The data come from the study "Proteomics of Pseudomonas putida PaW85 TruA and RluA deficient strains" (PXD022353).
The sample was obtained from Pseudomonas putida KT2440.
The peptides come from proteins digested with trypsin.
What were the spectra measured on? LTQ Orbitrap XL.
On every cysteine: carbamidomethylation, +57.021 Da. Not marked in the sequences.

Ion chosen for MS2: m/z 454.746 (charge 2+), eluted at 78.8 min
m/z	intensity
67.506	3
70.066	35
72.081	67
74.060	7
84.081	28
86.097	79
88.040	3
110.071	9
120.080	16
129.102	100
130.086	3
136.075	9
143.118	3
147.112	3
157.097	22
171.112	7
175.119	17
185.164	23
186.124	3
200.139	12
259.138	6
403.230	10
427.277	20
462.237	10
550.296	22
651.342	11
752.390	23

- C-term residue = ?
  Arginine (R)

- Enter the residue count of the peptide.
  It contains 8 residues.

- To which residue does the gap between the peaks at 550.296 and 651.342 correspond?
  The interval measures 101.046 and matches threonine (T), residue mass 101.048.

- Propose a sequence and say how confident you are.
  1) GVTTFVER (firm)

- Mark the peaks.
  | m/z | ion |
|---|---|
| 129.102 | a2 |
| 72.081 | immonium V |
| 752.390 | y6 |
| 550.296 | y4 |
| 157.097 | b2 |
| 175.119 | y1 |
| 120.080 | immonium F |
| 651.342 | y5 |
| 403.230 | y3 |
| 74.060 | immonium T |

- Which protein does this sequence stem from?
  Zeta toxin domain-containing protein (PP_2343, Q88KE7), residues 96 to 103.

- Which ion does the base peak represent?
  At m/z 129.102 the ion is a2, which denotes the first 2 residues (GV), charge 1+, minus CO.

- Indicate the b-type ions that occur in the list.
  b2.

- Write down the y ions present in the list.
  y1, y3, y4, y5 and y6.